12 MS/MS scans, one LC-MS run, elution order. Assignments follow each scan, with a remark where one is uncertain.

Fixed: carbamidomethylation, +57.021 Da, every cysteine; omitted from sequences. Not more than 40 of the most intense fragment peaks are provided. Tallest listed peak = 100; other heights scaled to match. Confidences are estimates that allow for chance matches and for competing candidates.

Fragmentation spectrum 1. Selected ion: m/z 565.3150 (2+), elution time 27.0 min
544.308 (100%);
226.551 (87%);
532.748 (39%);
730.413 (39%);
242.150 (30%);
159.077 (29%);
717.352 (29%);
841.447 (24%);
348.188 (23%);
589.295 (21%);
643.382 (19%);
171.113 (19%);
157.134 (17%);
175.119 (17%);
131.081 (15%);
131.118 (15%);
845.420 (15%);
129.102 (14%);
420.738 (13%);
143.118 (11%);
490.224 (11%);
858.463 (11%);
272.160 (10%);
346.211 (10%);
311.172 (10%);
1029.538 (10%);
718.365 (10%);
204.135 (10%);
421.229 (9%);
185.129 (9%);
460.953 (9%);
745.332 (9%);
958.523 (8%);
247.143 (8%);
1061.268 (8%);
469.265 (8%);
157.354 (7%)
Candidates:
1. SALQSVPVGSGK, probability 99%
Mods: none | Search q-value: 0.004 | Source protein: DUF1680-domain-containing protein (FOMPIDRAFT_1063456, S8DJ47) | Measured neutral mass: 1128.615 Da
Peak annotations:
- 204.135: y(2) +GK
- 348.188: y(4) +GS
- 544.308: y(6) +PV
- 643.382: y(7) +V
- 730.413: y(8) +S
- 858.463: y(9) +Q
- 159.077: b(2) +SA
- 272.160: b(3) +L
- 129.102: y(1)-H2O
- 841.447: y(9)-NH3
- 420.738: y(9)-H2O++
- 421.229: y(9)-NH3++
- 131.081: a(2)
- 157.134: int AL-CO
- 185.129: int AL
- 242.150: int LQ

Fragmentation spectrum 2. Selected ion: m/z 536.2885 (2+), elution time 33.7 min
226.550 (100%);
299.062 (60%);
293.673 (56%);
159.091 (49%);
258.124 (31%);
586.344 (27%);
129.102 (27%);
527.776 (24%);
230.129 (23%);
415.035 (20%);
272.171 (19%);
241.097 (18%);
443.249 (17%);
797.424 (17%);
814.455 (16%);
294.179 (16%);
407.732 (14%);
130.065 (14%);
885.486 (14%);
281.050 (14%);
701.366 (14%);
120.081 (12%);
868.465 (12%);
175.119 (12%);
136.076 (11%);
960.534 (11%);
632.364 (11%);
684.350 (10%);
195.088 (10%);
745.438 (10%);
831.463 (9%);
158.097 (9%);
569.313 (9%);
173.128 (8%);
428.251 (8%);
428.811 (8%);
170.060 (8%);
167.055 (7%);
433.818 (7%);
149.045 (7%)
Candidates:
1. WALDTGRPR, probability 99%
Mods: none | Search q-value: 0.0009 | Measured neutral mass: 1070.562 Da
Peak annotations:
- 175.119: y(1) +R
- 272.171: y(2) +P
- 586.344: y(5) +TGR
- 293.673: y(5)++
- 701.366: y(6) +D
- 814.455: y(7) +L
- 407.732: y(7)++
- 885.486: y(8) +A
- 443.249: y(8)++
- 258.124: b(2) +WA
- 569.313: y(5)-NH3
- 684.350: y(6)-NH3
- 797.424: y(7)-NH3
- 868.465: y(8)-NH3
- 230.129: a(2)
- 527.776: precursor-NH3++
- 159.091: W immonium

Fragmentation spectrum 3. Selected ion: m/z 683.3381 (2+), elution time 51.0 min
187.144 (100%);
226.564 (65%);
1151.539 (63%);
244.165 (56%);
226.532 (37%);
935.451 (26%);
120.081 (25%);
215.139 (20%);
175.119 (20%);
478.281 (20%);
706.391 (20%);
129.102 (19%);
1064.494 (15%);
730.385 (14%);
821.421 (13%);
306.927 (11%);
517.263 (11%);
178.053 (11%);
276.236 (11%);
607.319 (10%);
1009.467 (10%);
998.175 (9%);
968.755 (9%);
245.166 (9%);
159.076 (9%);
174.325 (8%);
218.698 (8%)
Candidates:
1. TLSENDVQ(deam)FGVR, probability 99%
Mods: deamidation on Q8 | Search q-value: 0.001 | Source protein: FAD-binding PCMH-type domain-containing protein (FOMPIDRAFT_83615, S8E0Q3) | Measured neutral mass: 1364.662 Da
Peak annotations:
- 175.119: y(1) +R
- 478.281: y(4) +FGV
- 607.319: y(5) +Q(deam)
- 706.391: y(6) +V
- 821.421: y(7) +D
- 935.451: y(8) +N
- 1064.494: y(9) +E
- 1151.539: y(10) +S
- 215.139: b(2) +TL
- 187.144: a(2)
- 120.081: F immonium

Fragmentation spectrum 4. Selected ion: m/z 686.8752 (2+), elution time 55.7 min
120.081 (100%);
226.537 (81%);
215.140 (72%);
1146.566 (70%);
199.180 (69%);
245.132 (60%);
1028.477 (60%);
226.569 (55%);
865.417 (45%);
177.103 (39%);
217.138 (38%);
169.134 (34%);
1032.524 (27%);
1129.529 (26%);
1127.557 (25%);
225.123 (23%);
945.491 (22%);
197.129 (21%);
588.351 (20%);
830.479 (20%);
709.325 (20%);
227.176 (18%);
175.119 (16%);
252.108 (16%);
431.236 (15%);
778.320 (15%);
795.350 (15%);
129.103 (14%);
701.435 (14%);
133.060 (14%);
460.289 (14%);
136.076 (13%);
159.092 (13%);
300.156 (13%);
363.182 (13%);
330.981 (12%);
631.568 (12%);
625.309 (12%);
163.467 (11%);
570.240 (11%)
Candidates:
1. LINSDEIQSVVR, probability 99%
Mods: none | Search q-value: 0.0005 | Measured neutral mass: 1371.736 Da
Peak annotations:
- 175.119: y(1) +R
- 460.289: y(4) +SVV
- 588.351: y(5) +Q
- 701.435: y(6) +I
- 830.479: y(7) +E
- 945.491: y(8) +D
- 1032.524: y(9) +S
- 1146.566: y(10) +N
- 227.176: b(2) +LI
- 1129.529: y(10)-NH3
- 199.180: a(2)

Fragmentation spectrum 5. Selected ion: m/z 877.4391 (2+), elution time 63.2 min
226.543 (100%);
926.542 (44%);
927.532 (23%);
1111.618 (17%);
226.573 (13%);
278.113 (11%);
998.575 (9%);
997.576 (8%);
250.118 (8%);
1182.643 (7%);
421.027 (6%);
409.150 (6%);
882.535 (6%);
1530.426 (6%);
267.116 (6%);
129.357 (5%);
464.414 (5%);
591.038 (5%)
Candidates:
1. MYNYANAPGLTAIQAR, probability 90%
Mods: none | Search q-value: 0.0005 | Source protein: Glycoside hydrolase family 92 protein (FOMPIDRAFT_62080, S8F5G2) | Measured neutral mass: 1752.864 Da
Peak annotations:
- 926.542: y(9)
- 997.576: y(10) +A
- 1111.618: y(11) +N
- 1182.643: y(12) +A
- 409.150: b(3) +MYN
- 267.116: a(2)
- 998.575: y(10) iso1

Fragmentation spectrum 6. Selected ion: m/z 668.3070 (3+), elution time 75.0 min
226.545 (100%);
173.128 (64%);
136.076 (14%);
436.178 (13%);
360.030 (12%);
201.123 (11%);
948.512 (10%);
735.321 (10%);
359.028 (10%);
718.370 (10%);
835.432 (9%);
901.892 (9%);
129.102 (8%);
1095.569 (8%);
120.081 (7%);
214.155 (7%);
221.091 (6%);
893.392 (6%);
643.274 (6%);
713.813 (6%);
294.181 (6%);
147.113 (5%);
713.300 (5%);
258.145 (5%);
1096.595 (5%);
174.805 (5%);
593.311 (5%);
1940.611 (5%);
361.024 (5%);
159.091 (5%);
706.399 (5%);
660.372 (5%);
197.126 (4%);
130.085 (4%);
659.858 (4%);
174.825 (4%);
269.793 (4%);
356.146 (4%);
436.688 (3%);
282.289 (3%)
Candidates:
1. SLGYIPSDVWEPTGTNTK with a calcium ion in place of two protons (+37.947 Da) (unlocalised), probability 40%
2. none of these, probability 60%
Measured neutral mass: 2001.899 Da
Peak annotations:
- 147.113: y(1) +K
- 643.274: y(11)++
- 735.321: y(13)++ +PS
- 901.892: y(16)++ +GYI
- 201.123: b(2) +SL
- 258.145: b(3) +G
- 718.370: b(7)
- 129.102: y(1)-H2O
- 130.085: y(1)-NH3
- 893.392: y(16)-NH3++
- 173.128: a(2)
- 136.076: Y immonium
- 159.091: W immonium

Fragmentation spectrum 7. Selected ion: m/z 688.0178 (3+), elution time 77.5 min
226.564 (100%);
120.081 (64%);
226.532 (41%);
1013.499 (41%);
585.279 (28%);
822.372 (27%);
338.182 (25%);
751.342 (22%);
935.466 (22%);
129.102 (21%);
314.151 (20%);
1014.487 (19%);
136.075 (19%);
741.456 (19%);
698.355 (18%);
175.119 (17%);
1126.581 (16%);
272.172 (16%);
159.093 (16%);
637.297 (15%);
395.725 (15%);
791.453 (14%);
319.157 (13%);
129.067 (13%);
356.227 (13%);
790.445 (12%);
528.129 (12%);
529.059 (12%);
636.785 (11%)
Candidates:
1. REANNLLSDILANPSDYR picked at isotope +1, probability 99%
Mods: none | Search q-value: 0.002 | Source protein: Cytochrome P450 (FOMPIDRAFT_1050052, S8E4B0) | Measured neutral mass: 2061.032 Da (M+1 peak)
Peak annotations:
- 175.119: y(1) +R
- 338.182: y(2) +Y
- 637.297: y(5) +PSD
- 319.157: y(5)++
- 751.342: y(6) +N
- 822.372: y(7) +A
- 935.466: y(8) +L
- 585.279: b(5)
- 698.355: b(6) +L
- 1013.499: b(9) +LSD
- 1126.581: b(10) +I
- 136.075: Y immonium

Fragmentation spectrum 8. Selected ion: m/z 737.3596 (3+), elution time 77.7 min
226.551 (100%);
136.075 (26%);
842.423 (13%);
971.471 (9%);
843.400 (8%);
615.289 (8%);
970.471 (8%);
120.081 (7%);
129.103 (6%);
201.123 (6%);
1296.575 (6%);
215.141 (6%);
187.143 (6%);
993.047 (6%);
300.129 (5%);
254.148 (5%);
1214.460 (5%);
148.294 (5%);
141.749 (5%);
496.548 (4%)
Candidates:
1. NGQSITIAQYYQQVYNYR picked at isotope +1, probability 85%
2. none of these, probability 15%
Mods: none | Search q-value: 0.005 | Source protein: Argonaute-like protein (FOMPIDRAFT_1023402, S8ECS4) | Measured neutral mass: 2209.057 Da (M+1 peak)
Peak annotations:
- 615.289: y(4)
- 842.423: y(6) +QV
- 970.471: y(7) +Q
- 1296.575: y(9) +YY
- 300.129: b(3) +NGQ
- 136.075: Y immonium
- 971.471: y(7) iso1

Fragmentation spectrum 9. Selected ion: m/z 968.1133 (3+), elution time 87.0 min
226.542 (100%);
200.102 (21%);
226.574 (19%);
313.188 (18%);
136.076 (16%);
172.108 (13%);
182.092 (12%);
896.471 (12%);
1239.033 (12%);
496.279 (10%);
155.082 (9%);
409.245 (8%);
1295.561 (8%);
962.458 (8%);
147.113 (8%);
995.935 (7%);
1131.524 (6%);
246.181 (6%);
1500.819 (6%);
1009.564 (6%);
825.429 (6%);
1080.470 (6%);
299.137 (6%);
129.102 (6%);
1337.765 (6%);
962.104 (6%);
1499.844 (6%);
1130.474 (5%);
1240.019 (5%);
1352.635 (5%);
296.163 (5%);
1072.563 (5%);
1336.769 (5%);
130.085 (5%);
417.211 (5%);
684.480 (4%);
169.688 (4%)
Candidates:
1. QAILSETGGGETTSCYTDLASELSYVK and a sodium ion in place of a proton (+21.982 Da), position not fixed by the fragments, probability 40%
2. none of these, probability 60%
Measured neutral mass: 2901.318 Da
Peak annotations:
- 147.113: y(1) +K
- 246.181: y(2) +V
- 409.245: y(3) +Y
- 496.279: y(4) +S
- 825.429: y(7) +SEL
- 896.471: y(8) +A
- 1009.564: y(9) +L
- 1080.470: y(20)++
- 1239.033: y(23)++ +SET
- 1295.561: y(24)++ +L
- 200.102: b(2) +QA
- 313.188: b(3) +I
- 129.102: y(1)-H2O
- 130.085: y(1)-NH3
- 182.092: b(2)-H2O
- 296.163: b(3)-NH3
- 172.108: a(2)
- 962.104: precursor-H2O+++
- 136.076: Y immonium

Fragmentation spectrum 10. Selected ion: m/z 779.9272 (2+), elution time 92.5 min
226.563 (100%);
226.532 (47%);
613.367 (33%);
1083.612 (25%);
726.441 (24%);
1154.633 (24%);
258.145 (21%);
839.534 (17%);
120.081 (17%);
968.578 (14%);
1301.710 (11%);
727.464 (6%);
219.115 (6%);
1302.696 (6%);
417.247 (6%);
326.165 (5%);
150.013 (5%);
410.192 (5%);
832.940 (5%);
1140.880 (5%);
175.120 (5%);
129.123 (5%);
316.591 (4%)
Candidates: no confident match
Measured neutral mass: 1557.840 Da

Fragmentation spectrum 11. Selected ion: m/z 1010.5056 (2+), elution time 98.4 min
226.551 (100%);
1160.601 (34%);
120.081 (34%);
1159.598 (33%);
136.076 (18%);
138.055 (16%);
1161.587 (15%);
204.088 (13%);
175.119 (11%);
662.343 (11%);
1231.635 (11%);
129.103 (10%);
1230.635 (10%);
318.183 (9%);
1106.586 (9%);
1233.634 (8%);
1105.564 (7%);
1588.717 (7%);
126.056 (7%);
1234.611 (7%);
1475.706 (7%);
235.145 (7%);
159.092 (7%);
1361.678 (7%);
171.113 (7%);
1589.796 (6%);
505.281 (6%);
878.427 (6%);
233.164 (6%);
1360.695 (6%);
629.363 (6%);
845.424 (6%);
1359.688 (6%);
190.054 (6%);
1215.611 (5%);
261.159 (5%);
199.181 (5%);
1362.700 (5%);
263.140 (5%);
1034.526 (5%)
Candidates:
1. GIFLNDEAPALTDWAMVR picked at isotope +1, probability 99%
Mods: none | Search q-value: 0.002 | Measured neutral mass: 2018.997 Da (M+1 peak)
Peak annotations:
- 175.119: y(1) +R
- 662.343: y(5)
- 878.427: y(7) +TD
- 1159.598: y(10) +PAL
- 1230.635: y(11) +A
- 1359.688: y(12) +E
- 171.113: b(2) +GI
- 318.183: b(3) +F
- 120.081: F immonium
- 159.092: W immonium
- 1160.601: y(10) iso1
- 1231.635: y(11) iso1
- 1360.695: y(12) iso1

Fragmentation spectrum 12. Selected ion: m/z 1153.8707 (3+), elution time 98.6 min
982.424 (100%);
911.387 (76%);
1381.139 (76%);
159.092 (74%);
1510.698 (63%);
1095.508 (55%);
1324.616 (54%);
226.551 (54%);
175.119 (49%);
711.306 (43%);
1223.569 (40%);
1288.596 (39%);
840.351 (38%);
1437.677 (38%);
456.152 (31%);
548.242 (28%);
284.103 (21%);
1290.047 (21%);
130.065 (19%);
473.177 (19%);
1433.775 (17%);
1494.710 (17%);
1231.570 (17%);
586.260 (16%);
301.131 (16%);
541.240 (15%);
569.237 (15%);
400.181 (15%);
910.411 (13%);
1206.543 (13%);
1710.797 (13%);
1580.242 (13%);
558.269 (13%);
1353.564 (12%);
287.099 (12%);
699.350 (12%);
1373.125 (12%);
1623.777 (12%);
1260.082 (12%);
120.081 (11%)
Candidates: unknown
Measured neutral mass: 3458.590 Da

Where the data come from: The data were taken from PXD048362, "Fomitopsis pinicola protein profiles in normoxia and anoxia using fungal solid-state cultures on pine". The sample was prepared from Fomitopsis pinicola. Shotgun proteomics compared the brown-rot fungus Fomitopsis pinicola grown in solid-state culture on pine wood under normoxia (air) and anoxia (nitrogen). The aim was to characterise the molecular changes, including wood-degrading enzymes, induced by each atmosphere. Proteolysis was carried out with trypsin. Instrument used: Orbitrap Exploris 480.